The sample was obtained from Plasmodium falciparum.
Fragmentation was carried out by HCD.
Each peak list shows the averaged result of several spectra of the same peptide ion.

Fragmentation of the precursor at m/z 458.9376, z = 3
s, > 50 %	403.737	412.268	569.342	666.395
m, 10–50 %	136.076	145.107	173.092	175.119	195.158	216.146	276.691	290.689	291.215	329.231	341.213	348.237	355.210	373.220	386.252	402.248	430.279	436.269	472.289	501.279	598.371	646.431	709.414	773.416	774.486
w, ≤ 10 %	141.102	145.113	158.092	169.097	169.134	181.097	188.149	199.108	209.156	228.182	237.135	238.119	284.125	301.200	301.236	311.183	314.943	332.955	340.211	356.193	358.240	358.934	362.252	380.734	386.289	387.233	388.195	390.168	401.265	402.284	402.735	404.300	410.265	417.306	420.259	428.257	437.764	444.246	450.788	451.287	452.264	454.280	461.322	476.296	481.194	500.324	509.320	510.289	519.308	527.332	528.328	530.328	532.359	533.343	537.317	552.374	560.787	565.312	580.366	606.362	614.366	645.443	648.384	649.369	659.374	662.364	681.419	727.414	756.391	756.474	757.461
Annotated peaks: immonium Y at 136.076 | cleaved tag at 145.107 | y1-NH3+ at 158.092 | y1+ at 175.119 | b1++ at 209.156 | b2++ at 290.689 | b3++ at 355.210 | y3-NH3+ at 356.193 | y3+ at 373.220 | int(YEP) at 390.168 | b4++ at 403.737 | b1+ at 417.306 | b5++ at 452.264 | y4-H2O+ at 454.280 | y4+ at 472.289 | a2+ at 552.374 | y5+ at 569.342 | b2+ at 580.366 | y6-H2O+ at 648.384 | y6-NH3+ at 649.369 | y6+ at 666.395 | a3+ at 681.419 | b3+ at 709.414
Leading candidate: (itraq4)-K(itraq4)YEPPVPTR, 0.99
Elemental formula: C58[13C]6H103N15[15N]2O16 | Share of listed intensity explained: 38% | Bonds covered: 7 of 8 | Residues whose order the peaks leave open: P7-T8